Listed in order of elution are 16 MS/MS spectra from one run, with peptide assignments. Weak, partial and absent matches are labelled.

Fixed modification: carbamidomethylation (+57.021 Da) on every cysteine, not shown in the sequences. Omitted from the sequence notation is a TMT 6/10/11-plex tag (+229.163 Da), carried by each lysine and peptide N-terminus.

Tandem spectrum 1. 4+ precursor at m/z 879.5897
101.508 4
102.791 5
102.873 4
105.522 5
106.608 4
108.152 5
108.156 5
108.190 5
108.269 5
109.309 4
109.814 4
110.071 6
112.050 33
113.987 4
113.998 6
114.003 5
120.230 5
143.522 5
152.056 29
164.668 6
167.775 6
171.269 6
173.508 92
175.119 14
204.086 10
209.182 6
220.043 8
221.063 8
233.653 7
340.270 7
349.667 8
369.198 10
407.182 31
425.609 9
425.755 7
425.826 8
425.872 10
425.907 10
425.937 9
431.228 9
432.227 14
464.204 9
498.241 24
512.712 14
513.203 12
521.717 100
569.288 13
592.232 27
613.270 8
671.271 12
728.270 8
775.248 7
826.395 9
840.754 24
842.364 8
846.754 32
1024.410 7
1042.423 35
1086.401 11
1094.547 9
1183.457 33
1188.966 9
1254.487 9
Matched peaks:
175.119: y1
369.198: y3
498.241: y4
613.270: y5
1086.401: y9
1183.457: y10
592.232: y10^2+
1254.487: y11
432.227: b2
569.288: b3
349.667: b4^2+
407.182: b5^2+
464.204: b6^2+
1042.423: b7
521.717: b7^2+
671.271: b10^2+
1024.410: b7-H2O
512.712: b7-H2O^2+
513.203: b7-NH3^2+
110.071: imm. H
Leading candidate: SDHEDNDPSDVDQHS[+79.9663]GSEAPNDDEDEGHR with an M+1 precursor
Estimated confidence: 0.55
Could also be: SDHEDNDPSDVDQHSGS[+79.9663]EAPNDDEDEGHR with an M+1 precursor, 0.35; SDHEDNDPS[+79.9663]DVDQHSGSEAPNDDEDEGHR with an M+1 precursor, 0.05
From protein: RNA polymerase-associated protein LEO1 (LEO1, Q8WVC0) | Taxon: Homo sapiens

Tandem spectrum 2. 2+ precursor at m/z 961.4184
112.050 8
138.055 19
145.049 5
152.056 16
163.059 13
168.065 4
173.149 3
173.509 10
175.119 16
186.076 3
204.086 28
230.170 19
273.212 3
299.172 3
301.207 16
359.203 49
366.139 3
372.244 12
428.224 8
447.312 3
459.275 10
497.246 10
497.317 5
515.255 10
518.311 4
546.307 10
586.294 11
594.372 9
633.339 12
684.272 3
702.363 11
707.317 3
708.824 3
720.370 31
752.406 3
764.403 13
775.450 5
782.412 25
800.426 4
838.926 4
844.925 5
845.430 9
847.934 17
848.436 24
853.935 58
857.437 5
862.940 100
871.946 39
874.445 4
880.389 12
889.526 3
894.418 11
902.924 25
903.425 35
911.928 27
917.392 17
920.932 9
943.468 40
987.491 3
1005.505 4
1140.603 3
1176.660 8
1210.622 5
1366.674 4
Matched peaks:
175.119: y1
359.203: y3
684.272: y6
880.389: y8
301.207: b1
372.244: b2
459.275: b3
546.307: b4
633.339: b5
720.370: b6
874.445: b8
428.224: y4-H3PO4
515.255: y5-H3PO4
586.294: y6-H3PO4
782.412: y8-H3PO4
702.363: b6-H2O
943.468: b9-H3PO4
1210.622: b12-H3PO4
273.212: a1
518.311: a4
911.928: p-H3PO4^2+
230.170: whole tag
Leading candidate: AASSSSPGS[+79.9663]PVASS[+79.9663]PSR with an M+1 precursor
Estimated confidence: 0.98
From protein: Golgi-specific brefeldin A-resistance guanine nucleotide exchange factor 1 (GBF1, Q92538) | Taxon: Homo sapiens

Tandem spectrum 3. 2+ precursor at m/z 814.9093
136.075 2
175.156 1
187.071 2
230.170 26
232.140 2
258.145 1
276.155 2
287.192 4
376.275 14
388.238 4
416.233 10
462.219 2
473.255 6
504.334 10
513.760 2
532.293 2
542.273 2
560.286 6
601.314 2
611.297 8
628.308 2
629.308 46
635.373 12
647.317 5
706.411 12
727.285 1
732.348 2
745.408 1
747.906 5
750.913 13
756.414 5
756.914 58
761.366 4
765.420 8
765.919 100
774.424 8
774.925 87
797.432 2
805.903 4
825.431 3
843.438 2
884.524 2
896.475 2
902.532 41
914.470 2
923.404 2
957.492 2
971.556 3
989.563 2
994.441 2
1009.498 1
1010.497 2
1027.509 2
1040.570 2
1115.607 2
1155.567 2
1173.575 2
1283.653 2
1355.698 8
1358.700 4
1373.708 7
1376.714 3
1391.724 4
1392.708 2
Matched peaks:
376.275: y1
504.334: y2
635.373: y3
706.411: y4
902.532: y6
989.563: y7
287.192: b1
416.233: b2
473.255: b3
727.285: b5
923.404: b7
994.441: b8
971.556: y7-H2O
1115.607: y9-H3PO4
542.273: b4-H3PO4
629.308: b5-H3PO4
825.431: b7-H3PO4
1027.509: b9-H3PO4
1155.567: b10-H3PO4
388.238: a2
765.919: p-H3PO4^2+
805.903: p-H2O^2+
187.071: int Q[+0.9840]G
230.170: whole tag
Leading candidate: GQ[+0.9840]GS[+79.9663]SPVAMQK
Estimated confidence: 0.85
Precursor mass error: -0.4 ppm | From protein: Vinculin (VCL, P18206) | Taxon: Homo sapiens

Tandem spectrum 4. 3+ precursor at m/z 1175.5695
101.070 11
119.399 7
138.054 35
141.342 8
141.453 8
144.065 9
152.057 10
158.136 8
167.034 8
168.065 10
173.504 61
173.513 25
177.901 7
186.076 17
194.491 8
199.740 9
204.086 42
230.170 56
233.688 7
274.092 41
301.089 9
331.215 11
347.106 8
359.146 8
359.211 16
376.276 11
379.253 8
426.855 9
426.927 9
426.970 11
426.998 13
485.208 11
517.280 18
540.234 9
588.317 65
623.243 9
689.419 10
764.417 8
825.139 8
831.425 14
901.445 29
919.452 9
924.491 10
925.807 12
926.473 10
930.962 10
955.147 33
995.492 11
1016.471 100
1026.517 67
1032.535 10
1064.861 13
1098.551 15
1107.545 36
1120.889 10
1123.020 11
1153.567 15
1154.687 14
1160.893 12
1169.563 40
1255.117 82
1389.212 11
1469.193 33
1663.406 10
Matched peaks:
1255.117: y19^2+
1469.193: y23^2+
359.211: b1
517.280: b3
588.317: b4
901.445: b7
1016.471: b8
930.962: b14^2+
995.492: b15^2+
1153.567: y17-NH3^2+
331.215: a1
1169.563: p-H2O^3+
101.070: imm. Q
230.170: whole tag
Leading candidate: EGTAPSEN[+0.9840]GETKAEEAQKTESVDNEGE
Estimated confidence: 0.90
Precursor mass error: -0.8 ppm | From protein: High mobility group nucleosome-binding domain-containing protein 3 (HMGN3, Q15651) | Taxon: Homo sapiens

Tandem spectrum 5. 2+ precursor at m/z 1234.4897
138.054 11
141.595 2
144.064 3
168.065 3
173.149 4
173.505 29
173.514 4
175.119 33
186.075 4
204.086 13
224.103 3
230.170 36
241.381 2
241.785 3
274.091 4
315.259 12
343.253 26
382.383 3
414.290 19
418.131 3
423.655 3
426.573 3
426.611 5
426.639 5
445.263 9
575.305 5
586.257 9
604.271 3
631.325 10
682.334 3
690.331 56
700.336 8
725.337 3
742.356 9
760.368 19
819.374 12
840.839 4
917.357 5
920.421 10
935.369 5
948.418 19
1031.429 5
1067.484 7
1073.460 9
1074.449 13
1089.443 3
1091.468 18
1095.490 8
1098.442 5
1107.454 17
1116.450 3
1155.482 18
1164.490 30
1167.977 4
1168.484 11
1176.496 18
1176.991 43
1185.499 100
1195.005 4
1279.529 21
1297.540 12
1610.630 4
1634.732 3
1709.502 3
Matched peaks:
175.119: y1
445.263: y4
631.325: y6
760.368: y7
1091.468: y10
343.253: b1
414.290: b2
742.356: y7-H2O
1073.460: y10-H2O
1074.449: y10-NH3
840.839: y15-H3PO4^2+
315.259: a1
230.170: whole tag
Leading candidate: IACDEEFS[+79.9663]DSEDEGEGGRR with an M+1 precursor
Estimated confidence: 0.80

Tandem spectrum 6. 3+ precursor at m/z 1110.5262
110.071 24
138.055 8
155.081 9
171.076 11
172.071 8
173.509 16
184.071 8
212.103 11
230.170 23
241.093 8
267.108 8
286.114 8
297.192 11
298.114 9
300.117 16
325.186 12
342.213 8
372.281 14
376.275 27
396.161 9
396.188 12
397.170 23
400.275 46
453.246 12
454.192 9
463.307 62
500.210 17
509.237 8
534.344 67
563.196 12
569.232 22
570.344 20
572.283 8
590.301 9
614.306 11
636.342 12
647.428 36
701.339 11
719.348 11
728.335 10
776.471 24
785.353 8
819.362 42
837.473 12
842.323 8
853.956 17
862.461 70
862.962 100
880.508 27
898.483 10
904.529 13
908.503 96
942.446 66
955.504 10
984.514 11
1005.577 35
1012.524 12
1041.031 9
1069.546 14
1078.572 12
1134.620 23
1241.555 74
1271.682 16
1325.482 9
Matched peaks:
614.306: y6
701.339: y7
942.446: y10
1241.555: y13
819.362: y17^2+
400.275: b2
570.344: b4
837.473: b7
908.503: b8
1078.572: b10
372.281: a2
880.508: a8
300.117: int P[+15.9949]GE
396.188: int P[+15.9949]GPQ
397.170: int PP[+15.9949]GE
509.237: int P[+15.9949]GPP[+15.9949]GA
230.170: whole tag
Leading candidate: GLP[+15.9949]GPP[+15.9949]GAP[+15.9949]GPQGFQGPP[+15.9949]GEP[+15.9949]GEP[+15.9949]GASGPMGPR
Estimated confidence: 0.35

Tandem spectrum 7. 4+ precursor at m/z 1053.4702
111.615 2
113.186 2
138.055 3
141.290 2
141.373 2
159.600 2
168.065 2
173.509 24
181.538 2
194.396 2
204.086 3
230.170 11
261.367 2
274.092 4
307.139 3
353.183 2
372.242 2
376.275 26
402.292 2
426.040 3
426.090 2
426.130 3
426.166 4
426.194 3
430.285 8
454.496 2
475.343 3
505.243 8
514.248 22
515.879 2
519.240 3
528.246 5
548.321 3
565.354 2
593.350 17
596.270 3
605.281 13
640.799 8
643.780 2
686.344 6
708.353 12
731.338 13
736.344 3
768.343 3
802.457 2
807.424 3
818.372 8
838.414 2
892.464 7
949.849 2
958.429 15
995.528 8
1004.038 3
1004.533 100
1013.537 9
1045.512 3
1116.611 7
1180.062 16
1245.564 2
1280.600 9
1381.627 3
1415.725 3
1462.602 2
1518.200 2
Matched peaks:
376.275: y1
548.321: y3
708.353: y4
807.424: y5
838.414: y13^2+
1045.512: y16^2+
1180.062: y19^2+
372.242: b2
731.338: b5
818.372: b6
958.429: b8-H3PO4
230.170: whole tag
Leading candidate: AAEDDSAS[+79.9663]PPGAASDAEPGDEERPGLQVDCVVCGDK with an M+1 precursor
Estimated confidence: 0.90
From protein: Nuclear receptor subfamily 2 group F member 6 (NR2F6, P10588) | Taxon: Homo sapiens

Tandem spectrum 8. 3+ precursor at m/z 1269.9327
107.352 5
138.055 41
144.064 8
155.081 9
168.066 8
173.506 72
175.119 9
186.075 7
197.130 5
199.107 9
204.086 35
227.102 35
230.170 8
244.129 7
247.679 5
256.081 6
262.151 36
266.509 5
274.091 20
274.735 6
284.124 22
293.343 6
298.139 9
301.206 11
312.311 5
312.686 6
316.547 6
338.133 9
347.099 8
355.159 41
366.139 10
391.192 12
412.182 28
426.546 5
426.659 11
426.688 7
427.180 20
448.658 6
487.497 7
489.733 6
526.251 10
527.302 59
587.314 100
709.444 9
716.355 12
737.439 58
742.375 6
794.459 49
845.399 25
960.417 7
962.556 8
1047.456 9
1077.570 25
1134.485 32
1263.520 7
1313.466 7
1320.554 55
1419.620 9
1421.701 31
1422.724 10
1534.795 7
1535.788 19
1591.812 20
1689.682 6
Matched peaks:
175.119: y1
262.151: y2
391.192: y3
587.314: y5
716.355: y6
845.399: y7
960.417: y8
1047.456: y9
1134.485: y10
1263.520: y11
1320.554: y12
1419.620: y13
301.206: b1
527.302: b3
737.439: b5
794.459: b6
962.556: b8
1077.570: b9
1421.701: b12
1534.795: b13
1591.812: b14
709.444: a5
155.081: int GP
199.107: int PE-CO
227.102: int PE
284.124: int PAD
355.159: int PEQ
412.182: int PADQ
230.170: whole tag
1535.788: b13 isotope
Leading candidate: APEPLGPADQSELGPEQLEAEVGESSDEEPVESR with an M+1 precursor
Estimated confidence: 0.90
Could also be: APEPLGPADQSELGPEQ[+0.9840]LEAEVGESSDEEPVESR, 0.10
From protein: Caveolae-associated protein 3 (CAVIN3, Q969G5) | Taxon: Homo sapiens

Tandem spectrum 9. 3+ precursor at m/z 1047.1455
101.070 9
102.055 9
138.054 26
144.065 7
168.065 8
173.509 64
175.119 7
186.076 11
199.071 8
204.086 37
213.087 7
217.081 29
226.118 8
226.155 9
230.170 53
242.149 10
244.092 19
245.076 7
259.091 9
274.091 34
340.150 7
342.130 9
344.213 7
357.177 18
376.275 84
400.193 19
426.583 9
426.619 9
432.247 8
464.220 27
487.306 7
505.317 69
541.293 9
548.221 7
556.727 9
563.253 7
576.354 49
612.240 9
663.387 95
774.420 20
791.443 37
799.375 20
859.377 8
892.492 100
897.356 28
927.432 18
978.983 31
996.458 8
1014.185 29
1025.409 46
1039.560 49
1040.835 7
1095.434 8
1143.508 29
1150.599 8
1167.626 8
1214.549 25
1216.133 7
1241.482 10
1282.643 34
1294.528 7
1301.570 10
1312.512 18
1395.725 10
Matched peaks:
376.275: y1
505.317: y2
576.354: y3
663.387: y4
791.443: y5
892.492: y6
1039.560: y7
1167.626: y8
1282.643: y9
1395.725: y10
344.213: b1
897.356: b5
1025.409: b6
1241.482: b8
1312.512: b9
487.306: y2-H2O
774.420: y5-NH3
1150.599: y8-NH3
541.293: b3-H3PO4
799.375: b5-H3PO4
927.432: b6-H3PO4
1143.508: b8-H3PO4
1214.549: b9-H3PO4
1301.570: b10-H3PO4
199.071: int SE-H2O
217.081: int SE
242.149: int QL
244.092: int DQ
259.091: int EE
357.177: int QLD
101.070: imm. Q
102.055: imm. E
230.170: whole tag
Leading candidate: NQS[+79.9663]EEQSEASSEQLDQFTQSAEK with an M+1 precursor
Estimated confidence: 0.99
From protein: Soluble lamin-associated protein of 75 kDa (FAM169A, Q9Y6X4) | Taxon: Homo sapiens

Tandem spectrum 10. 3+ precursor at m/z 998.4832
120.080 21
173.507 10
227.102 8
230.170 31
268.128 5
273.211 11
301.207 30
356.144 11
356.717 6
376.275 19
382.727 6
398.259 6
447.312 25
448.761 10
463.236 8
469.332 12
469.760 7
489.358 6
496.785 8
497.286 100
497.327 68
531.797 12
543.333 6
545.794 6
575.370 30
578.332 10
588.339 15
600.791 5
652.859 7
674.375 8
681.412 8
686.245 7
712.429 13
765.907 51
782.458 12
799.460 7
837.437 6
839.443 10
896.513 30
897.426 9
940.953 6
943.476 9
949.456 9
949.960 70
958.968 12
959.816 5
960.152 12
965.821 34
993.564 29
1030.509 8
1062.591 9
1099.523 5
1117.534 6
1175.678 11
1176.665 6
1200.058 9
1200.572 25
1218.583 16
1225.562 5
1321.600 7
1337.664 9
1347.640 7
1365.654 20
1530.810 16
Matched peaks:
376.275: y1
447.312: y2
575.370: y3
712.429: y4
356.717: y4^2+
799.460: y5
896.513: y6
448.761: y6^2+
993.564: y7
497.286: y7^2+
301.207: b1
398.259: b2
497.327: b3
681.412: b5
782.458: b6
1062.591: y8-H3PO4
531.797: y8-H3PO4^2+
1175.678: y9-H3PO4
588.339: y9-H3PO4^2+
652.859: y10-H3PO4^2+
1530.810: y12-H3PO4
765.907: y12-H3PO4^2+
839.443: y13-H3PO4^2+
273.211: a1
469.332: a3
227.102: int PE
356.144: int PEE
120.080: imm. F
230.170: whole tag
Leading candidate: APVPSTCSSTFPEELS[+79.9663]PPSHQAK with an M+1 precursor
Estimated confidence: 0.90
From protein: Nuclear mitotic apparatus protein 1 (NUMA1, Q14980) | Taxon: Homo sapiens

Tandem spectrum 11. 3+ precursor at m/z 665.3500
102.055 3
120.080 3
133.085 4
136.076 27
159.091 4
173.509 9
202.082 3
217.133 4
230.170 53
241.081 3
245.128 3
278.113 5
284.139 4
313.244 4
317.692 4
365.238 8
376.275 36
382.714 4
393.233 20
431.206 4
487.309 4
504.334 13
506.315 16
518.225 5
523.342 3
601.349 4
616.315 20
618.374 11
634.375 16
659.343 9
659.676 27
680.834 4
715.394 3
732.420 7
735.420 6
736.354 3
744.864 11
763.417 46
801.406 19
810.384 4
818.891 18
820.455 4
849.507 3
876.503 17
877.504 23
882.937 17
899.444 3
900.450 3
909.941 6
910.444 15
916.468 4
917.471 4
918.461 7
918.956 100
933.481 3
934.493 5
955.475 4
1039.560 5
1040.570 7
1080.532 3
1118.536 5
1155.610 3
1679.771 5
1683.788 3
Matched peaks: no assignments
Leading candidate: unidentified

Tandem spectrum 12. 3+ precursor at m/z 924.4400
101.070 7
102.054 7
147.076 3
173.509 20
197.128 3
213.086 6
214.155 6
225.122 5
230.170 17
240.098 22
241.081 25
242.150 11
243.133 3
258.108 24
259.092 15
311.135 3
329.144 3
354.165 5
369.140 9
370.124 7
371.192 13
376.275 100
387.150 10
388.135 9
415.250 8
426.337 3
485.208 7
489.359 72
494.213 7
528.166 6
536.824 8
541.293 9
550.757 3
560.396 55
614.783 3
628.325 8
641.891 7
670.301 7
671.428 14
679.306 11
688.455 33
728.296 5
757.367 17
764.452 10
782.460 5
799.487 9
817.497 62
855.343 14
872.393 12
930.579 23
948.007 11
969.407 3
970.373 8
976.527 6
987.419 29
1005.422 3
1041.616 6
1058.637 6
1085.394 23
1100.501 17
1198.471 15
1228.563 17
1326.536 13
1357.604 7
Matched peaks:
376.275: y1
489.359: y2
560.396: y3
688.455: y4
817.497: y5
930.579: y6
1058.637: y7
415.250: b2
855.343: b6
970.373: b7
1085.394: b8
1198.471: b9
1326.536: b10
671.428: y4-NH3
799.487: y5-H2O
1041.616: y7-NH3
541.293: b4-H3PO4
628.325: b5-H3PO4
757.367: b6-H3PO4
872.393: b7-H3PO4
987.419: b8-H3PO4
1100.501: b9-H3PO4
1228.563: b10-H3PO4
1357.604: b11-H3PO4
214.155: int LQ-CO
225.122: int IE-H2O
240.098: int QE-H2O
241.081: int EE-H2O
242.150: int LQ
243.133: int IE
258.108: int QE
259.092: int EE
311.135: int EQA-H2O
329.144: int EQA
369.140: int QEE-H2O
370.124: int EEE-H2O
371.192: int LQE
387.150: int QEE
388.135: int EEE
101.070: imm. Q
102.054: imm. E
230.170: whole tag
Leading candidate: GQGS[+79.9663]SEDDLQEEEQIEQAIK
Estimated confidence: 0.75
Could also be: GQGSS[+79.9663]EDDLQEEEQIEQAIK, 0.20
From protein: Secretogranin-2 (SCG2, P13521) | Taxon: Homo sapiens

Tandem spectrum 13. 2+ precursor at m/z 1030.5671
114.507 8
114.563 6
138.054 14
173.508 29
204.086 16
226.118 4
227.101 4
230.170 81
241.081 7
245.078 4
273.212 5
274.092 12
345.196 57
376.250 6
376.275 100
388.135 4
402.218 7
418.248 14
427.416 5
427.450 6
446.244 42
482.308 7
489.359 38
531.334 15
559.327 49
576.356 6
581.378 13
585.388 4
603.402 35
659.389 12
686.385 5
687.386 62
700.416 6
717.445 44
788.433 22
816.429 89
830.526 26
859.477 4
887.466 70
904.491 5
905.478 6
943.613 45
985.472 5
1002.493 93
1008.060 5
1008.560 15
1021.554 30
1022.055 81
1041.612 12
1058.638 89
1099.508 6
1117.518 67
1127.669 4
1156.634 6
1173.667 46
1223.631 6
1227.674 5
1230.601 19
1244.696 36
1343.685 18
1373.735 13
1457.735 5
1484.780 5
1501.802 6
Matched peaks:
376.275: y1
489.359: y2
603.402: y3
717.445: y4
830.526: y5
943.613: y6
1058.638: y7
1173.667: y8
1244.696: y9
1373.735: y10
1501.802: y11
345.196: b1
446.244: b2
559.327: b3
687.386: b4
816.429: b5
887.466: b6
1002.493: b7
1117.518: b8
1230.601: b9
1343.685: b10
1457.735: b11
585.388: y3-H2O
700.416: y4-NH3
1041.612: y7-NH3
1156.634: y8-NH3
1227.674: y9-NH3
1484.780: y11-NH3
985.472: b7-NH3
1099.508: b8-H2O
418.248: a2
531.334: a3
659.389: a4
788.433: a5
1021.554: p-H2O^2+
1022.055: p-NH3^2+
230.170: whole tag
Leading candidate: DTLQEAN[+0.9840]DILNNLK
Estimated confidence: 0.99
Precursor mass error: -0.3 ppm | From protein: Laminin subunit gamma-1 (LAMC1, P11047) | Taxon: Homo sapiens

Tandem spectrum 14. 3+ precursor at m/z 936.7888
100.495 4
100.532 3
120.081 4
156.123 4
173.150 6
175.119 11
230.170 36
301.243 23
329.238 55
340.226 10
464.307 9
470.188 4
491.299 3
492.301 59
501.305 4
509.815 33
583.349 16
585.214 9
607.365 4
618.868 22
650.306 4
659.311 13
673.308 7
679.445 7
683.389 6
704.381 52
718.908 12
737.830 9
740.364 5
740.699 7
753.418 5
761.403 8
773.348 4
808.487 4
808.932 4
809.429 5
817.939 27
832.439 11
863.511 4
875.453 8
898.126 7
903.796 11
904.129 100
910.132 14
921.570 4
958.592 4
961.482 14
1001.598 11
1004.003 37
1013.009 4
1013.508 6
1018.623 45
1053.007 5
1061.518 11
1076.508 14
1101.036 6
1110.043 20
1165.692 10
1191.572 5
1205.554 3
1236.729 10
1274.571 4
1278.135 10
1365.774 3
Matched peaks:
175.119: y1
679.445: y3
340.226: y3^2+
808.487: y4
921.570: y5
1018.623: y6
509.815: y6^2+
1165.692: y7
583.349: y7^2+
1236.729: y8
618.868: y8^2+
1365.774: y9
683.389: y9^2+
718.908: y10^2+
329.238: b1
492.301: b2
1001.598: y6-NH3
501.305: y6-NH3^2+
753.418: y11-H3PO4^2+
817.939: y12-H3PO4^2+
875.453: y13-H3PO4^2+
1004.003: y16-H3PO4^2+
301.243: a1
464.307: a2
903.796: p-H3PO4^3+
120.081: imm. F
230.170: whole tag
904.129: p-H3PO4^3+ isotope
Leading candidate: VYPNGAEDES[+79.9663]AEAFPLEFKR with an M+1 precursor
Estimated confidence: 0.90
From protein: Pro-opiomelanocortin (POMC, P01189) | Taxon: Homo sapiens

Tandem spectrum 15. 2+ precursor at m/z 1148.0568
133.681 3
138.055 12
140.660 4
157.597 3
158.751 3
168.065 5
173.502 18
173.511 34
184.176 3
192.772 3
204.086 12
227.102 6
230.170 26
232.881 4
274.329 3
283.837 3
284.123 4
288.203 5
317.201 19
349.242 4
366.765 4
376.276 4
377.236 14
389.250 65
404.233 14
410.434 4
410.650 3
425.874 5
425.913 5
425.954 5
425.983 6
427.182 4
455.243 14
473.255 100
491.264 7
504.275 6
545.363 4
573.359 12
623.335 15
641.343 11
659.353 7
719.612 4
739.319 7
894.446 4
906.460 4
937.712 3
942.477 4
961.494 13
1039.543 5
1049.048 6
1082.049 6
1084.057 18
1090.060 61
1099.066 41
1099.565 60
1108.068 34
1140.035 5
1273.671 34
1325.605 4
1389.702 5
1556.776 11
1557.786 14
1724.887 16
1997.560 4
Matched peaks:
389.250: y3
504.275: y4
961.494: y8
1273.671: y11
1556.776: y14
1724.887: y16
317.201: b1
404.233: b2
739.319: b5
473.255: b3-H3PO4
641.343: b5-H3PO4
1039.543: b18-H3PO4^2+
1099.066: p-H3PO4^2+
284.123: int PAD
230.170: whole tag
1099.565: p-H3PO4^2+ isotope
1557.786: y14 isotope
Leading candidate: SSS[+79.9663]PAPADIAQTVQEDLRT
Estimated confidence: 0.98
Precursor mass error: -0.2 ppm | From protein: Ras GTPase-activating protein-binding protein 1 (G3BP1, Q13283) | Taxon: Homo sapiens | Termini: one end was not made by the enzyme

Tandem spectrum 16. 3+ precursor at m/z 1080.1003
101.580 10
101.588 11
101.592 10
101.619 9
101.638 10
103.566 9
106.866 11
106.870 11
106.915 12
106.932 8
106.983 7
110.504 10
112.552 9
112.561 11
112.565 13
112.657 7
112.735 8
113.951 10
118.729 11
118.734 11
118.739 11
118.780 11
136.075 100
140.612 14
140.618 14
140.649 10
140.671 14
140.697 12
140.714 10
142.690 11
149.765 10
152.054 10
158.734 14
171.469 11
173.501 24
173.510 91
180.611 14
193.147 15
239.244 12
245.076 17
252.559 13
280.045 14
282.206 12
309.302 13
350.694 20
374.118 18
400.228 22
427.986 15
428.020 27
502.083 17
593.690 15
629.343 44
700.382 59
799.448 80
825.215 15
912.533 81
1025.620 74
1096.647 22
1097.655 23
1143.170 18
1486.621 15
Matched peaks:
629.343: b4
700.382: b5
799.448: b6
912.533: b7
1025.620: b8
1096.647: b9
374.118: int EED
136.075: imm. Y
1097.655: b9 isotope
Leading candidate: AAQEAVLLAAENEESEEDEDEEDDY[+79.9663]D with an M+1 precursor
Estimated confidence: 0.40
Could also be: AAQEAVLLAAENEES[+79.9663]EEDEDEEDDYD with an M+1 precursor, 0.20

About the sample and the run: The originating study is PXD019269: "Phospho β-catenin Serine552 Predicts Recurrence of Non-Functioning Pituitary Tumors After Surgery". In terms of species, the sample is from Homo sapiens. Experimental condition: material: pituitary tumour tissue; clinical group: non-functioning pituitary tumour; extract: TiO2 phosphopeptide enrichment; tmt channels: non-invasive/non-recurrent (126), invasive (127, 129), recurrent (130); fraction: bRPLC fraction 2. The digesting enzyme was trypsin. The measurements used LTQ Orbitrap as the mass spectrometer and HCD for fragmentation.